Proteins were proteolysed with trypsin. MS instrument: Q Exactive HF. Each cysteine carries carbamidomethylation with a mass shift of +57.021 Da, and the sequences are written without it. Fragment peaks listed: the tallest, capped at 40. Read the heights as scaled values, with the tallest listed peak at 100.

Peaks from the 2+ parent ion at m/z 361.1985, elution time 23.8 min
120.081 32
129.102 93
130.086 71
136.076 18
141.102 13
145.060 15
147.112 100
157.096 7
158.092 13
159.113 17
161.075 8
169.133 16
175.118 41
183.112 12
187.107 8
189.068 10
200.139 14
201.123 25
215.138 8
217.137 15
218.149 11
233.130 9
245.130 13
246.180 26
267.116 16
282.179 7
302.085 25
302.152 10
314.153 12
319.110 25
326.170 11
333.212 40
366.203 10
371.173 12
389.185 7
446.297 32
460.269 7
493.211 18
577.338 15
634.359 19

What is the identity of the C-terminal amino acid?
Lysine (K)

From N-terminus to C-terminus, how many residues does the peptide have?
7 residues in total.

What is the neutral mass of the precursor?
The m/z less the proton mass (1.00728), all multiplied by 2, is 720.382 Da.

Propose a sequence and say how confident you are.
SGMLSVK
Confidence in the match: 0.99

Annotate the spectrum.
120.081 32 unknown
129.102 93 y1-H2O
130.086 71 y1-NH3
136.076 18 unknown
141.102 13 unknown
145.060 15 b2
147.112 100 y1
157.096 7 unknown
158.092 13 unknown
159.113 17 int SV-CO
161.075 8 int GM-CO
169.133 16 unknown
175.118 41 unknown
183.112 12 int LS-H2O
187.107 8 int SV
189.068 10 int GM
200.139 14 unknown
201.123 25 int LS
215.138 8 y4-NH3^2+
217.137 15 int ML-CO
218.149 11 unknown
233.130 9 unknown
245.130 13 int ML
246.180 26 y2
267.116 16 unknown
282.179 7 unknown
302.085 25 unknown
302.152 10 int GML
314.153 12 unknown
319.110 25 unknown
326.170 11 unknown
333.212 40 y3
366.203 10 unknown
371.173 12 b4-H2O
389.185 7 b4
446.297 32 y4
460.269 7 unknown
493.211 18 unknown
577.338 15 y5
634.359 19 y6

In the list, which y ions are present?
y1, y2, y3, y4, y5 and y6.

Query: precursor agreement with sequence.
The error is -2.2 ppm, given a calculated m/z of 361.1993.